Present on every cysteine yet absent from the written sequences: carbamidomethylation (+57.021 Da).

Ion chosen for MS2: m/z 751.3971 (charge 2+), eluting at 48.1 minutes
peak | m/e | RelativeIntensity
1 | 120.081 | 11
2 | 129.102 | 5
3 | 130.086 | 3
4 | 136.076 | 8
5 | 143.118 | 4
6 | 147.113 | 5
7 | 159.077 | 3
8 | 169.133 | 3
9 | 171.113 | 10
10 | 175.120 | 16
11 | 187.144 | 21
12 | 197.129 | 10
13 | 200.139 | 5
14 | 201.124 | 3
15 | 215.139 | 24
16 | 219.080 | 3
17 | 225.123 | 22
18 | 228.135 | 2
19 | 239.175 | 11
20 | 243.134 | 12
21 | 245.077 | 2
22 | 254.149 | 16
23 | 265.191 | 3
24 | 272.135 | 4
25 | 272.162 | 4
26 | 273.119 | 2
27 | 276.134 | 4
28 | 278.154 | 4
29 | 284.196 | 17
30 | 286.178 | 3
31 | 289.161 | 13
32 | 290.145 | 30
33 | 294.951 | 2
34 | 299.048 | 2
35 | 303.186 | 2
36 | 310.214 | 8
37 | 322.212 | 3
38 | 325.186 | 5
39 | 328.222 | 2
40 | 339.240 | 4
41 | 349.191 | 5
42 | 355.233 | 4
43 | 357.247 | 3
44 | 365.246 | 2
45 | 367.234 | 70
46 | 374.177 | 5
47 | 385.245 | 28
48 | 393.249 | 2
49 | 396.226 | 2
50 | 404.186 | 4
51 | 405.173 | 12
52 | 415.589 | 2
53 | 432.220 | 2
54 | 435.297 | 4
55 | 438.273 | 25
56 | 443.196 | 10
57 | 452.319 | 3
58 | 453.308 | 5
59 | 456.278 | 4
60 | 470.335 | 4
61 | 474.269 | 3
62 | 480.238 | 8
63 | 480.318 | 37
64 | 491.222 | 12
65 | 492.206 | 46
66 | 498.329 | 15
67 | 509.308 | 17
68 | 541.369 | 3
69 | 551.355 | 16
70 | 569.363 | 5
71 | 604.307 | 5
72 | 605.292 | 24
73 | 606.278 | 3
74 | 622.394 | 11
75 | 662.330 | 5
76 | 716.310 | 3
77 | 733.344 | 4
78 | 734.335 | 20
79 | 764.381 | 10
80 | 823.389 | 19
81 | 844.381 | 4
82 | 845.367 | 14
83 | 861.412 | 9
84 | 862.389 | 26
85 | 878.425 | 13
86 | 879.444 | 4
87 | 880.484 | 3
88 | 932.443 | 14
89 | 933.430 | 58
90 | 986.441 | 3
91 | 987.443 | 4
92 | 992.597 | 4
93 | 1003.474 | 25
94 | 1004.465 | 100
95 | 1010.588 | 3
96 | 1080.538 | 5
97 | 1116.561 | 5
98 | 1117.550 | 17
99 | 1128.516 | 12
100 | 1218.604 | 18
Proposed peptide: GLITIAAQELSDN(+0.98)R (firm, 99%)
Mods: deamidation on N13
Chemical formula: C63H108N18O24
Theoretical neutral mass: 1500.7784 Da
Share of listed intensity explained: 65%
Bond coverage: 12 of 13
Measured neutral mass: 1500.780 Da
Residues whose order the peaks leave open: G1-L2
Fragment assignments: [(143.118, "a2"), (171.113, "b2"), (175.120, "y1"), (187.144, "internal IT-28"), (197.129, "internal IT-18"), (201.124, "internal LS"), (215.139, "internal IT"), (225.123, "internal EL-18"), (243.134, "internal EL"), (272.135, "y2-18"), (273.119, "y2-17"), (284.196, "b3"), (286.178, "internal TIA"), (290.145, "y2"), (310.214, "internal LIT-18"), (328.222, "internal LIT"), (357.247, "a4"), (367.234, "b4-18"), (385.245, "b4"), (405.173, "y3"), (470.335, "a5"), (480.318, "b5-18"), (492.206, "y4"), (498.329, "b5"), (541.369, "a6"), (551.355, "b6-18"), (569.363, "b6"), (605.292, "y5"), (622.394, "b7-18"), (734.335, "y6"), (844.381, "y7-18"), (845.367, "y7-17"), (862.389, "y7"), (880.484, "b9-17"), (933.430, "y8"), (987.443, "y9-17"), (1004.465, "y9"), (1010.588, "b10"), (1117.550, "y10"), (1218.604, "y11")]

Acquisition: Source species: Homo sapiens. Peptides were generated by digestion with trypsin. Dissociation method: HCD.